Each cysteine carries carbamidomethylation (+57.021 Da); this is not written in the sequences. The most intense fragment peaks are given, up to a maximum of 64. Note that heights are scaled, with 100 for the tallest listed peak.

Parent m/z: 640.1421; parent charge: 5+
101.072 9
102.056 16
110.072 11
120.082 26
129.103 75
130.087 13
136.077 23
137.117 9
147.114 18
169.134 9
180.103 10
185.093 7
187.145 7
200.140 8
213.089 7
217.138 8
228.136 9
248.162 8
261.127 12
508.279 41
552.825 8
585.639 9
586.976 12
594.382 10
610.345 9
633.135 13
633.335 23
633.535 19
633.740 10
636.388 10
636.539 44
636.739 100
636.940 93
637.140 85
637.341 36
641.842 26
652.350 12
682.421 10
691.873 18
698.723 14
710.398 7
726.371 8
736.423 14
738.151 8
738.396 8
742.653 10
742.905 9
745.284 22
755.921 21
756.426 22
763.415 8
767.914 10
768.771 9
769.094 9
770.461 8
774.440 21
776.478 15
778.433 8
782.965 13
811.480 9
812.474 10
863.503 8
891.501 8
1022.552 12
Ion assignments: y1 +K (147.114) | y2 +T (248.162) | y4 +PY (508.279) | y7 +NLK (863.503) | y9 2+ +LQ (552.825) | y10 2+ +D (610.345) | y11 2+ +Y (691.873) | y12 2+ +K (755.921) | y17 3+ (698.723) | y18 3+ +L (736.423) | y19 3+ +N (774.440) | y1-H2O (129.103) | y1-NH3 (130.087) | b2-H2O (213.089) | b6-H2O (745.284) | a1 (102.056) | precursor-H2O 5+ (636.539) | precursor-NH3 5+ (636.739) | immonium Q (101.072) | immonium Y (136.077) | precursor-NH3 5+ M+1 (636.940) | precursor-NH3 5+ M+2 (637.140) | precursor-NH3 5+ M+3 (637.341) | y12 2+ M+1 (756.426)
Likeliest peptide: ETEKDCLNLDKNLIKYDLQNLKPYTK (prob. 0.90)
Molecular formula: C141H230N36O46S | Precursor mass error: +8.0 ppm | Intensity explained: 62% | Backbone bonds with an ion: 11 of 25 | Protein match: Receptor-type tyrosine-protein phosphatase C (PTPRC, P08575) | Location: 429-454 | Measured neutral mass: 3195.674 Da | Residues whose order the peaks leave open: E1-L7, D10-I14, L18-Q19, N20-K22, P23-Y24

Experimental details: Organism of origin: Homo sapiens. The sample was digested using trypsin. Fragmentation used: HCD.